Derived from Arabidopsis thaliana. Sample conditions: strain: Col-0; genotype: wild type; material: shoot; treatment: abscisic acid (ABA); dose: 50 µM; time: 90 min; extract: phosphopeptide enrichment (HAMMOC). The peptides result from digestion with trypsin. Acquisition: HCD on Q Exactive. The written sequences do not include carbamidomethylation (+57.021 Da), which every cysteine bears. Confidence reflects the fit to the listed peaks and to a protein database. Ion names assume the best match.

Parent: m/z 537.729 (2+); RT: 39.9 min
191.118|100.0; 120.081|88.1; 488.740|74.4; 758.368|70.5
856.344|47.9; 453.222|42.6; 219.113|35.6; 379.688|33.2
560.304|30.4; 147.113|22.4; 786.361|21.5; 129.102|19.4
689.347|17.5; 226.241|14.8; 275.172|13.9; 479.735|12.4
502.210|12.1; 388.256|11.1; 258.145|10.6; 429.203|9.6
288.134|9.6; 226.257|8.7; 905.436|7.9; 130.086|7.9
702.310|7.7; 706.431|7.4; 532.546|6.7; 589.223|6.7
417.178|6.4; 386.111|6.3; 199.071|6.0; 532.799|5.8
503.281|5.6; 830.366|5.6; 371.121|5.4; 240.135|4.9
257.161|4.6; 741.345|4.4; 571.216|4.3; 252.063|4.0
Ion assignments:
147.113	y1
275.172	y2
388.256	y3
503.281	y4
560.304	y5
689.347	y6
856.344	y7
502.210	y8(2+)
219.113	b2
386.111	b3
129.102	y1-H2O
130.086	y1-NH3
257.161	y2-H2O
258.145	y2-NH3
758.368	y7-H3PO4
379.688	y7-H3PO4(2+)
905.436	y8-H3PO4
453.222	y8-H3PO4(2+)
288.134	b3-H3PO4
417.178	b4-H3PO4
589.223	b6-H3PO4
702.310	b7-H3PO4
830.366	b8-H3PO4
191.118	a2
488.740	prec-H3PO4(2+)
120.081	immonium F
Peptide: AFS[Phospho]EGDIQK (secure, 99%)
Modified residues: phosphorylation on S3 | Elemental formula: C43H68N11O19P | Theoretical neutral mass: 1073.4431 Da | Explained intensity: 86% | Bonds covered: 8 of 8 | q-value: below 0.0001